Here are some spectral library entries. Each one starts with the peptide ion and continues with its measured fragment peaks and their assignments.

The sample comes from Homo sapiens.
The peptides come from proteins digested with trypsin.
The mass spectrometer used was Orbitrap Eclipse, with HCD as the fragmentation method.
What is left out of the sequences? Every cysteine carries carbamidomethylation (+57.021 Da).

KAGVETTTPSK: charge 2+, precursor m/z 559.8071
[
129.102 999 (y1-H2O)
331.197 756 (y3)
990.511 355 (y10)
919.473 336 (y9)
147.113 233 (y1)
234.145 186 (y2)
763.383 163 (y7)
207.504 154
788.415 154 (b8)
130.086 123 (y1-NH3)
313.187 117 (y3-H2O)
432.245 115 (y4)
551.295 106 (prec-NH3++)
634.341 105 (y6)
770.404 96 (b8-H2O)
200.139 95 (b2)
183.113 82 (b2-NH3)
155.118 80
185.092 78 (internal-PS)
550.801 67 (prec-H2O++)
972.500 64 (b10)
101.108 64 (a1)
157.097 62 (internal-GV)
533.292 60 (y5)
328.234 58 (a4)
216.134 55 (y2-H2O)
182.129 55 (b2-H2O)
485.272 42 (b5)
954.491 42 (b10-H2O)
687.366 42 (b7)
642.307 40
752.398 37
356.229 37 (b4)
862.451 35 (y8)
669.359 34 (b7-H2O)
586.319 33 (b6)
624.298 33
311.207 32
385.706 30 (b8-H2O++)
760.421 30 (a8)
541.796 30
571.272 30
305.851 30
745.375 28 (y7-H2O)
357.178 28 (internal-AGVE)
537.793 27
203.103 27 (internal-TT)
240.134 27 (b3-NH3)
528.789 27
228.134 26 (internal-AGV)
257.160 26 (b3)
414.234 24 (y4-H2O)
339.203 24 (b4-NH3)
199.108 23 (internal-TP)
286.140 23 (internal-GVE)
744.388 22
1000.490 21
753.382 20
875.445 20
541.261 20
568.309 20 (b6-H2O)
500.752 20
295.176 19
901.462 19 (y9-H2O)
]
Match probability: 99%